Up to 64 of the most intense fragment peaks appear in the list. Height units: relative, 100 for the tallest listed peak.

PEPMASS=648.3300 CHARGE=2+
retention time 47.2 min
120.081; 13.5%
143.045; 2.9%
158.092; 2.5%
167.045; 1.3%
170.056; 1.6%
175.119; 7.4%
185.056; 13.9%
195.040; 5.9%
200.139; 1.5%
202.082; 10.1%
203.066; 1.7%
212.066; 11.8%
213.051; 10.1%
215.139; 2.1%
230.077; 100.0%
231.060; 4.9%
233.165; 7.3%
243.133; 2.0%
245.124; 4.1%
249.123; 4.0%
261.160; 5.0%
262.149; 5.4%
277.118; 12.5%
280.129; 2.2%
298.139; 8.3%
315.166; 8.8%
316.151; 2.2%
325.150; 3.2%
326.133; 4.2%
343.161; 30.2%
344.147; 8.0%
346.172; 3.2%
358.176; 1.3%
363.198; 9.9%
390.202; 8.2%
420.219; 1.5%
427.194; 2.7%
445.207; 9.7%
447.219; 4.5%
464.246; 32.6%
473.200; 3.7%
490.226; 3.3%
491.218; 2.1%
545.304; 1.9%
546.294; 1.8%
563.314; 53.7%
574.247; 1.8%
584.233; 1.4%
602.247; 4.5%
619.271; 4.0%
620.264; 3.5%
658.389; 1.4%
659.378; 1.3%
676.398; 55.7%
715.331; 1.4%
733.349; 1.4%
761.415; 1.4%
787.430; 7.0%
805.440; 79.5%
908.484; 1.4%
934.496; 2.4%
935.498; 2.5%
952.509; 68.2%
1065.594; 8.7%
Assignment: DNLFEIVTTSR as its M+1 isotope
Match confidence: fairly high
Chemical formula: C56H91N15O20
Calculated monoisotopic mass: 1293.6565 Da
Share of listed intensity explained: 88%
Order not shown by the fragments: D1-N2
Assignments: 120.081 -> F immonium; 158.092 -> y(1)-NH3; 175.119 -> y(1); 202.082 -> a(2); 212.066 -> b(2)-H2O; 213.051 -> b(2)-NH3; 215.139 -> internal EI-CO; 230.077 -> b(2); 233.165 -> internal LF-CO; 243.133 -> internal EI; 245.124 -> y(2)-NH3; 249.123 -> internal FE-CO; 261.160 -> internal LF; 262.149 -> y(2); 277.118 -> internal FE; 315.166 -> a(3); 325.150 -> b(3)-H2O; 326.133 -> b(3)-NH3; 343.161 -> b(3); 346.172 -> y(3)-NH3; 363.198 -> y(3); 390.202 -> internal LFE; 447.219 -> y(4)-NH3; 464.246 -> y(4); 473.200 -> b(4)-NH3; 490.226 -> b(4); 545.304 -> y(5)-H2O; 563.314 -> y(5); 602.247 -> b(5)-NH3; 619.271 -> b(5); 658.389 -> y(6)-H2O; 659.378 -> y(6)-NH3; 676.398 -> y(6); 715.331 -> b(6)-NH3; 787.430 -> y(7)-H2O; 805.440 -> y(7); 934.496 -> y(8)-H2O; 935.498 -> y(8)-H2O 13C; 952.509 -> y(8); 1065.594 -> y(9)

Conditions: Sample: Homo sapiens. Cleaved with trypsin. Fragmentation mode: HCD.